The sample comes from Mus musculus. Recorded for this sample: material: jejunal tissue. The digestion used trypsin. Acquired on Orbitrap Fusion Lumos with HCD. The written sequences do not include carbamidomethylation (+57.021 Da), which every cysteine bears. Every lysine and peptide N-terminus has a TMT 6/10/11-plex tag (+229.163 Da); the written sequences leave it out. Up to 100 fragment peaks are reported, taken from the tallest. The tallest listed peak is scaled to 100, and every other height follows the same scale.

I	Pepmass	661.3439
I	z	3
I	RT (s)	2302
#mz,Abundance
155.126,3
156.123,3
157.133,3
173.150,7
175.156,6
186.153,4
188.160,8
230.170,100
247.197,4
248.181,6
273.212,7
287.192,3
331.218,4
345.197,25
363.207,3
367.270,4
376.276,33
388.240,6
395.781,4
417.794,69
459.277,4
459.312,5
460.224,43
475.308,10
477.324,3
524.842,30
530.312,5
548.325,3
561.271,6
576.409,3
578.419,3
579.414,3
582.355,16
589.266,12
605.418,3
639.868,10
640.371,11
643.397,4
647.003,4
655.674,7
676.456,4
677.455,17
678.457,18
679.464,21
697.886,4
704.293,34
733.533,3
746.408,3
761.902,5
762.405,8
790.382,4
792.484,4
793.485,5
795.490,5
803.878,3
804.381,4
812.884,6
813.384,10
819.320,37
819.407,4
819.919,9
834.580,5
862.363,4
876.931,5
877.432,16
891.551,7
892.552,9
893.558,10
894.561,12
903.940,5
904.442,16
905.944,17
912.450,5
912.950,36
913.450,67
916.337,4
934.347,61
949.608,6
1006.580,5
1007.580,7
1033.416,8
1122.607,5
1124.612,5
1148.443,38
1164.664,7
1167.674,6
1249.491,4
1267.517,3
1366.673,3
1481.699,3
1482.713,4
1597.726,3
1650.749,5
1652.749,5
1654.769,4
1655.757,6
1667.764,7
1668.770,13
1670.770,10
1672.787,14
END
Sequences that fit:
1. DDEDDDVDTKK	99%
Molecular formula: C74[13C]12H139N16[15N]3O33
Calculated monoisotopic mass: 1981.0096 Da
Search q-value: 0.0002
Termini: one end was not made by the enzyme
Order not fixed by the main ion series: none
Matched peaks: 230.170 -> intact tag, 345.197 -> b(1), 367.270 -> y(2) 2+, 376.276 -> y(1), 417.794 -> y(3) 2+, 459.312 -> int TK, 460.224 -> b(2), 475.308 -> y(4) 2+, 524.842 -> y(5) 2+, 561.271 -> a(3), 582.355 -> y(6) 2+, 589.266 -> b(3), 639.868 -> y(7) 2+, 640.371 -> y(7) 2+ 13C, 655.674 -> parent-NH3 3+, 704.293 -> b(4), 733.533 -> y(2), 761.902 -> y(9) 2+, 762.405 -> y(9) 2+ 13C, 803.878 -> b(10) 2+, 804.381 -> b(10) 2+ 13C, 819.320 -> b(5), 834.580 -> y(3), 916.337 -> b(6)-H2O, 934.347 -> b(6), 949.608 -> y(4), 1033.416 -> b(7), 1148.443 -> b(8), 1249.491 -> b(9)